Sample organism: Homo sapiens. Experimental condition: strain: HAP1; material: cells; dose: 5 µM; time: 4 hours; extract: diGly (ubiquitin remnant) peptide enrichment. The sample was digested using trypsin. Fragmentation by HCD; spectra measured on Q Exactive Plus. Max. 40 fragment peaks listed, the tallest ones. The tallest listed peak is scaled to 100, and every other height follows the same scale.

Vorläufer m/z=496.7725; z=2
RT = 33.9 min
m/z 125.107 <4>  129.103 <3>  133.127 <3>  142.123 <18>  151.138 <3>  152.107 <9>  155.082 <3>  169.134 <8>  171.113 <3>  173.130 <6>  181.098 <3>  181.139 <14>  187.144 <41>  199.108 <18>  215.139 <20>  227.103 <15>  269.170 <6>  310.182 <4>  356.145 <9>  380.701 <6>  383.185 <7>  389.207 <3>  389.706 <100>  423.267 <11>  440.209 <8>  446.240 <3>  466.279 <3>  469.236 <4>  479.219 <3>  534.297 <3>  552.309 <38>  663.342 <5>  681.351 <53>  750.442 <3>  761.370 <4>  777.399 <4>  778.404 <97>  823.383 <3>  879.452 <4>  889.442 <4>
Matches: {"LTPEEIER(+6)": "probable, 95%"}
Precursor error: +2.3 ppm; Share of listed intensity explained: 81%
Assignments: 181.14 is y1; 310.18 is y2; 423.27 is y3; 552.31 is y4; 681.35 is y5; 778.40 is y6; 389.71 is y6++; 879.45 is y7; 215.14 is b2; 534.30 is y4-H2O; 663.34 is y5-H2O; 761.37 is y6-NH3; 380.70 is y6-H2O++; 187.14 is a2; 171.11 is int(TP-CO); 181.10 is int(TP-H2O); 199.11 is int(TP); 227.10 is int(PE); 356.15 is int(PEE)